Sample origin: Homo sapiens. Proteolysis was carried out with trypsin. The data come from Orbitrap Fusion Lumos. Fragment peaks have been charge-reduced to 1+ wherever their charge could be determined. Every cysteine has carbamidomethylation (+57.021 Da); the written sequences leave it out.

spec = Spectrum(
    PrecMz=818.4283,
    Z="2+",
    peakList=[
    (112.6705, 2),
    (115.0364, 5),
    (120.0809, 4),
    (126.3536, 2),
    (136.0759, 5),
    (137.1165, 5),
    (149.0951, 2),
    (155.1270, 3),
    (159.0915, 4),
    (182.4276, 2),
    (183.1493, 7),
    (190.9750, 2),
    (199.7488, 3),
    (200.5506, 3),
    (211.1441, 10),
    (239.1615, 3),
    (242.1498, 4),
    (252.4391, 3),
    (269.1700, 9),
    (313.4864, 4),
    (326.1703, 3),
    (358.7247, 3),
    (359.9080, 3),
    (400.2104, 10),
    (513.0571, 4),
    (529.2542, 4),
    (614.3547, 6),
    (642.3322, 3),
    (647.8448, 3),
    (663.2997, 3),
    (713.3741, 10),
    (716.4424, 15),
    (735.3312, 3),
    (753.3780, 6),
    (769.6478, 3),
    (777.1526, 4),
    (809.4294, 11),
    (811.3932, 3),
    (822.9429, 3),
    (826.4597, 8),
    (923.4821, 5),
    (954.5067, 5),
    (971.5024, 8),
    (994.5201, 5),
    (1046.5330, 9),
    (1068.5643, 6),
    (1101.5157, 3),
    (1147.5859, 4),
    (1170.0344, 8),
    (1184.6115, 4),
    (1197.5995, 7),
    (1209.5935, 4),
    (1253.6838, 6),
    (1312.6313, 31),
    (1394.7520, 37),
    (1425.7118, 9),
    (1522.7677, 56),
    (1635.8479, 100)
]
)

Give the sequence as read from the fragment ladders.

Neutral mass 1634.842 Da (precursor m/z 818.4283, 2+).

y series | from C-terminus | start H2O + H+ (19.018):
y1 155.1270: +136.1092 = K(+8.01)
y2 269.1700: +114.0430 = N
y3 400.2104: +131.0404 = M
y4 529.2542: +129.0438 = E
y5 642.3322: +113.0780 = L/I
y6 713.3741: +71.0419 = A
y7 826.4597: +113.0856 = L/I
y9 1068.5643: +242.1046 = a mass that would fit N + Q
y10 1197.5995: +129.0352 = E
y11 1312.6313: +115.0318 = D
y12 1425.7118: +113.0805 = L/I
y13 1522.7677: +97.0559 = P
The last y ion falls 113.08 short of MH+, which corresponds to L/I

The b ladder begins at 1.007 (a proton) and is read from the N-terminus:
b2 211.1441: +210.1368 = a mass that would fit L/I + P
b? 923.4821: +712.3380 = a gap (residues unknown)
b? 994.5201: +71.0380 = A

Combined: LPLDE[242.1046]LALEMNK(+8). These steps give only the mass of each gap. L = Leu or Ile.

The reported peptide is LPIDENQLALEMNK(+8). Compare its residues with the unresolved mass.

242.1046: NQ, 242.102 by calculation
Its calculated mass is 1634.843 Da, and the precursor gives 1634.842.

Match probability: 99%
Interpreted peaks: 155.1270 [y1] | 269.1700 [y2] | 400.2104 [y3] | 529.2542 [y4] | 642.3322 [y5] | 713.3741 [y6] | 826.4597 [y7] | 1068.5643 [y9] | 1197.5995 [y10] | 1312.6313 [y11] | 1425.7118 [y12] | 1522.7677 [y13] | 211.1441 [b2] | 923.4821 [b8] | 994.5201 [b9] | 137.1165 [y1-H2O] | 753.3780 [y13-NH3++] | 183.1493 [a2] | 809.4294 [parent-H2O++] | 1635.8479 [parent] | 242.1498 [internal-QL] | 326.1703 [internal-PID]